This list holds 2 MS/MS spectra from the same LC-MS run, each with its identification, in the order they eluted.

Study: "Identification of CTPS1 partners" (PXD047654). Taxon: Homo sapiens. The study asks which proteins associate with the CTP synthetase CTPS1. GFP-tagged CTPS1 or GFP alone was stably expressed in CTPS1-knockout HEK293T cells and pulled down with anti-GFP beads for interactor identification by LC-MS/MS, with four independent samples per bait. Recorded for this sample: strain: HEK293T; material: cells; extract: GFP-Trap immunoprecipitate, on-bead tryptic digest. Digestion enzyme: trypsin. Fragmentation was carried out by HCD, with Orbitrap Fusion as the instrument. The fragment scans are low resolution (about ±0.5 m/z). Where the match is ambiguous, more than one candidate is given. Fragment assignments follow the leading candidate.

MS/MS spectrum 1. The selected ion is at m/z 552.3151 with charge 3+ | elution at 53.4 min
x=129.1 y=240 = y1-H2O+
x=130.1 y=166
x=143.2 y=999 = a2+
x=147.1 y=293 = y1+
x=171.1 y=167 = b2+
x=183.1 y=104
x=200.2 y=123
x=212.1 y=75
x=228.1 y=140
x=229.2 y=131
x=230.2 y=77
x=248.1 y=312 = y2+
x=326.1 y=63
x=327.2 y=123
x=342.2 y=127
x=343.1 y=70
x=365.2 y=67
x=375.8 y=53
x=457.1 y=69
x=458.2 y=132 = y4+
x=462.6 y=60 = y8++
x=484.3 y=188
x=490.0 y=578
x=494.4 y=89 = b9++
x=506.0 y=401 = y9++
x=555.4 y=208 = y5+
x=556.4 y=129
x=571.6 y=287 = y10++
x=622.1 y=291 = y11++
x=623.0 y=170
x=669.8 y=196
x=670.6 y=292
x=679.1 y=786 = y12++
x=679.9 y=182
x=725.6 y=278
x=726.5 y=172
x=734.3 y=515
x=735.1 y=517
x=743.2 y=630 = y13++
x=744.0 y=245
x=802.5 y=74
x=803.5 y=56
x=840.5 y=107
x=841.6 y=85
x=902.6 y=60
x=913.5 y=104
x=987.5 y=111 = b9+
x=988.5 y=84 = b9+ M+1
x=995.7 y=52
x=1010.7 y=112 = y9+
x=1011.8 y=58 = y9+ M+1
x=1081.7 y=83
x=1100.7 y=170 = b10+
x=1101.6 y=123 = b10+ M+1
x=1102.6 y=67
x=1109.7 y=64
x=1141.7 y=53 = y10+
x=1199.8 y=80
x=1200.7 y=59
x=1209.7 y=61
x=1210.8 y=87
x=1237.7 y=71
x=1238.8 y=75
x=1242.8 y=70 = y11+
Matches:
1. GLQNTMSVRLPPITK: very strong
Calculated monoisotopic mass: 1653.9236 Da
Share of listed intensity explained: 48%
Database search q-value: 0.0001
Protein: WD repeat-containing protein 36 (WDR36, Q8NI36)
Measured neutral mass: 1653.923 Da
Residues whose order the peaks leave open: G1-L2, V8-R9, P12-I13

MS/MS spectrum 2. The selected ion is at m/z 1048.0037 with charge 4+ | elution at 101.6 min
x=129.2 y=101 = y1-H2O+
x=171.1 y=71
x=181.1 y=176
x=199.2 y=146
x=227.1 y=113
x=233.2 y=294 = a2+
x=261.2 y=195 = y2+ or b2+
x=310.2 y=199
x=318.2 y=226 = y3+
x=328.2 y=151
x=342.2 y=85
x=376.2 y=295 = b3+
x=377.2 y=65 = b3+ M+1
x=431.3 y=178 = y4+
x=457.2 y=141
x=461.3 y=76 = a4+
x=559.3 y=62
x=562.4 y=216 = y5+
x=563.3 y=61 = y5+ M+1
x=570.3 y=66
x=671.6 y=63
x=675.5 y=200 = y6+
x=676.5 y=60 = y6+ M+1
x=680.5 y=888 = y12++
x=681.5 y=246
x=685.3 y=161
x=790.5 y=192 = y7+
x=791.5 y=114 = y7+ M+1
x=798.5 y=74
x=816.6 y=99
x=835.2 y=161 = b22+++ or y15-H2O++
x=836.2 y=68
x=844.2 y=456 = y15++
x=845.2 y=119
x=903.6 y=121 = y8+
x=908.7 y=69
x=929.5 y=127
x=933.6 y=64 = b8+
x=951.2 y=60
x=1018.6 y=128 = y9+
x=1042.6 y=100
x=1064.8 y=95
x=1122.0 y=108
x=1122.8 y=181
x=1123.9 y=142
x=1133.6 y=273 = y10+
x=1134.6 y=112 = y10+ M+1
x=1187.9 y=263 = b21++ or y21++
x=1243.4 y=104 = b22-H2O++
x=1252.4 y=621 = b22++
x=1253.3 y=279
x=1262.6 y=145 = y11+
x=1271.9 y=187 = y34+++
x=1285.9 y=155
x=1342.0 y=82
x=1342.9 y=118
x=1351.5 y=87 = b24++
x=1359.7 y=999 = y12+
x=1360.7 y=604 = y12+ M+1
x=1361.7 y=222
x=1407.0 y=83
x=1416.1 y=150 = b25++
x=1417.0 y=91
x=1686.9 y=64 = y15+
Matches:
1. IFDIDEAEEGVKDLKIESDVQEPTEPEDDLDIMLGNK: very strong
Calculated monoisotopic mass: 4187.9832 Da
Share of listed intensity explained: 66%
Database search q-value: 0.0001
Protein: Eukaryotic translation initiation factor 2 subunit 2 (EIF2S2, P20042)
Measured neutral mass: 4187.986 Da
Residues whose order the peaks leave open: I1-D3, I4-E8, E9-E22, P23-T24, G35-K37